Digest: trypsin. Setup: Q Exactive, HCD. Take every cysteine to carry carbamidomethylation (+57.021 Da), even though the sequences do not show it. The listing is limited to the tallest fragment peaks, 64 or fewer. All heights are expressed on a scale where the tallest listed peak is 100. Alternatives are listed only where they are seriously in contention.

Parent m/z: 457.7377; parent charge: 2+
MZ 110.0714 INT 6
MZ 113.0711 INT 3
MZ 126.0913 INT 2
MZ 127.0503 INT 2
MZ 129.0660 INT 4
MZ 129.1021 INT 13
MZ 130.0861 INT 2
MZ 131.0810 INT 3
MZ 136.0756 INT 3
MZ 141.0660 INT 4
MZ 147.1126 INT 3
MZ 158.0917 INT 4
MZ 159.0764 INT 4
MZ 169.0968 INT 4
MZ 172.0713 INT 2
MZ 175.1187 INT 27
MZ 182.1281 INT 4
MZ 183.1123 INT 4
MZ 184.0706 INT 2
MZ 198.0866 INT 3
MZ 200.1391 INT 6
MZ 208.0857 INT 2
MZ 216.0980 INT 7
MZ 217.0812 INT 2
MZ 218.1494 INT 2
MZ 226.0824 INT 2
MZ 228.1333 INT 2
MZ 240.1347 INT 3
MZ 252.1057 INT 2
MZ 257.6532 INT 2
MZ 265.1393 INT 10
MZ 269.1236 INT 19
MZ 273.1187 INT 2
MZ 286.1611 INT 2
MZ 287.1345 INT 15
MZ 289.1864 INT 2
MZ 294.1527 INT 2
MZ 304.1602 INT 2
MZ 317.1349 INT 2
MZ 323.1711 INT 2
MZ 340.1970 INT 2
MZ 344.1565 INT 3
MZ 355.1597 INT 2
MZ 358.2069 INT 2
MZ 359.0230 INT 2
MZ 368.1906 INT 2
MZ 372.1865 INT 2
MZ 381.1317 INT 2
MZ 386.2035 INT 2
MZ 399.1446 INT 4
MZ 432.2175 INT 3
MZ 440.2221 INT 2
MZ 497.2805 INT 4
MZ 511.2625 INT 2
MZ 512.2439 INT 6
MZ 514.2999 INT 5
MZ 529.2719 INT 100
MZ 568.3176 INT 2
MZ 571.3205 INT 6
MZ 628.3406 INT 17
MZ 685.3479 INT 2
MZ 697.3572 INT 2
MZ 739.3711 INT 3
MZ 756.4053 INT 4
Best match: ASQVPAADR
Probability correct: 0.99
Modifications: none
Matched intensity: 71%
Cleavages seen: 5 of 8
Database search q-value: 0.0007
Measured neutral mass: 913.461 Da
Fragment matches:
- y5, 529.2719
- y1, 175.1187
- b3-H2O, 269.1236
- y6, 628.3406
- b3, 287.1345
- y5^2, 265.1393
- int(SQ), 216.0980
- int(QV-CO), 200.1391
- y5-NH3, 512.2439
- y7, 756.4053
- y1-NH3, 158.0917
- b2, 159.0764
- b2-H2O, 141.0660
- int(PA), 169.0968
- y4, 432.2175
- a2, 131.0810
- int(PAA), 240.1347
- y7-NH3, 739.3711
- int(SQ-H2O), 198.0866
- y3-NH3, 344.1565
- y5-H2O, 511.2625
- b4-H2O, 368.1906
- a4, 358.2069
- b4, 386.2035
- int(PAAD), 355.1597
- int(QV), 228.1333
- y2-NH3, 273.1187